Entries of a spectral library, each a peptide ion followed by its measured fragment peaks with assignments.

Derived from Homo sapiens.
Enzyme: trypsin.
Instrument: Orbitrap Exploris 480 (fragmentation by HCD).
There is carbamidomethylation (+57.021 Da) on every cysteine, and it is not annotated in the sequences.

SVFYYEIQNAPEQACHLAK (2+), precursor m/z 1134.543
159.1127(9) a_2
187.1078(11) b_2
218.1504(7) y_2
226.3567(12)
283.1443(8) internal FY-CO
289.1552(6)
293.1134(9) internal YE
299.1395(4) internal YY-CO
311.1395(9) internal FY
316.1656(4) b_3-H2O
327.1338(4) internal YY
331.2343(6) y_3
334.1765(38) b_3
406.1977(4) internal YEI
452.2190(3)
456.1764(11) internal YYE
468.2937(8) y_4
469.2420(9) a_4
474.2025(5) internal FYY
479.2293(10) b_4-H2O
482.2201(2) internal ACHL
497.2401(19) b_4
543.2227(3)
556.2726(3)
569.2633(3) internal YYEI
575.2486(2)
603.2452(11) internal FYYE
608.2700(3)
626.2830(2)
628.3235(11) y_5
632.3083(6) a_5
642.2916(11) b_5-H2O
660.3030(8) b_5
699.3623(10) y_6
716.3304(5)
719.3369(3)
723.2849(4) internal PEQACH
740.3710(3) y_13++
743.3417(2)
744.3281(2)
761.3566(3) a_6
771.3348(18) b_6-H2O
789.3459(18) b_6
804.8923(3) y_14++
810.3940(3) y_7-NH3
827.4196(8) y_7
836.3727(8)
874.4389(2) a_7
882.3973(3)
884.4195(6) b_7-H2O
886.4263(6) y_15++
902.4309(8) b_7
907.4112(11)
908.4001(4)
956.4602(4) y_8
959.4461(3) y_16-NH3++
967.9589(5) y_16++
976.5268(6)
978.4407(3)
1012.4652(3)
1021.4557(3)
1029.4722(4)
1030.4847(5) b_8
1032.9806(2) y_17-NH3++
1035.5012(4) y_9-H2O
1036.4819(3) y_9-NH3
1041.4924(6) y_17++
1053.5154(100) y_9
1055.5039(2)
1092.4930(3)
1116.5797(4)
1117.5570(4)
1124.5525(38) y_10
1126.0319(8) precursor-NH3++
1127.5066(3) b_9-NH3
1132.4873(2)
1144.5332(4) b_9
1149.5099(3)
1197.5558(2) b_10-H2O
1198.5450(4) b_10-NH3
1203.5310(3)
1215.5686(17) b_10
1220.5696(4)
1221.5659(7) y_11-NH3
1238.5951(48) y_11
1332.5989(4)
1348.6549(6) y_12-H2O
1349.6296(34) y_12-NH3
1366.6556(38) y_12
1377.6248(5)
1444.6904(2)
1462.7058(5) y_13-NH3
1479.7397(32) y_13
1590.7795(4) y_14-H2O
1591.7565(7) y_14-NH3
1608.7820(27) y_14
1754.8214(4) y_15-NH3
1771.8508(20) y_15
1772.8323(13)
1934.9059(5) y_16
Posterior probability: 0.99